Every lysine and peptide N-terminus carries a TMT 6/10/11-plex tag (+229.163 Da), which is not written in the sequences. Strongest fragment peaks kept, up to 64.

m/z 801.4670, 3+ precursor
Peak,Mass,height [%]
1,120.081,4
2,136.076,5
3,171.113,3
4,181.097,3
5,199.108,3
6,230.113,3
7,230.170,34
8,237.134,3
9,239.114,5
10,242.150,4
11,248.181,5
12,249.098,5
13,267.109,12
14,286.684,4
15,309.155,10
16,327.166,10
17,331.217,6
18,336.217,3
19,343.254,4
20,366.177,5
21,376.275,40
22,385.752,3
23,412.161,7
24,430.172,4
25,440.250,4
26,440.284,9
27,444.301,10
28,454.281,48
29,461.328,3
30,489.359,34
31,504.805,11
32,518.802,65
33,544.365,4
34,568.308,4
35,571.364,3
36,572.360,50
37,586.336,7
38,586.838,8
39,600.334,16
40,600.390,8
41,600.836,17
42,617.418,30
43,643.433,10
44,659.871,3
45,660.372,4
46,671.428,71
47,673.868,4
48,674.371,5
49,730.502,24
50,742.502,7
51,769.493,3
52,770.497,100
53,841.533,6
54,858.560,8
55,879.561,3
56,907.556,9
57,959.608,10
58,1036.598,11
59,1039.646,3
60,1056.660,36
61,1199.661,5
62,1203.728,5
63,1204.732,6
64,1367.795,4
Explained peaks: 376.275 [y1], 489.359 [y2], 617.418 [y3], 730.502 [y4], 858.560 [y5], 959.608 [y6], 1056.660 [y7], 1203.728 [y8], 331.217 [b1], 444.301 [b2], 572.360 [b3], 671.428 [b4], 770.497 [b5], 907.556 [b6], 454.281 [b6++], 1036.598 [b7], 518.802 [b7++], 1199.661 [b8], 600.334 [b8++], 673.868 [b9++], 600.390 [y3-NH3], 841.533 [y5-NH3], 544.365 [a3], 643.433 [a4], 742.502 [a5], 879.561 [a6], 171.113 [internal-PT-CO], 181.097 [internal-PT-H2O], 199.108 [internal-PT], 230.113 [internal-TQ], 237.134 [internal-VH], 239.114 [internal-HE-CO], 242.150 [internal-LQ], 249.098 [internal-HE-H2O], 267.109 [internal-HE], 309.155 [internal-PTQ-H2O], 327.166 [internal-PTQ], 366.177 [internal-VHE], 412.161 [internal-HEY-H2O], 430.172 [internal-HEY], 440.250 [internal-PTQL], 440.284 [internal-LQVV], 568.308 [internal-PTQLQ], 120.081 [F immonium], 136.076 [Y immonium], 230.170 [whole tag], 600.836 [b8++ isotope], 674.371 [b9++ isotope], 1204.732 [y8 isotope]
Hits:
1. TLQVVHEYFPTQLQLK - firm
Formula: C107[13C]8H182N24[15N]2O29 | Calculated monoisotopic mass: 2401.3775 Da | Precursor mass error: +0.7 ppm | Cleavages seen: 15 of 15 | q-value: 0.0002 | Protein's organism: Drosophila melanogaster | Precursor neutral mass: 2401.379 Da | Residues the ladder does not order: none

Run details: The origin of the sample is Drosophila melanogaster. Recorded for this sample: run type: fraction series; strain: w1118; material: thorax (skeletal muscle), male; mixed conditions: age 1 week and 8 weeks; fraction: 8. For digestion, trypsin was used. How were the spectra acquired? On Orbitrap Fusion, using HCD.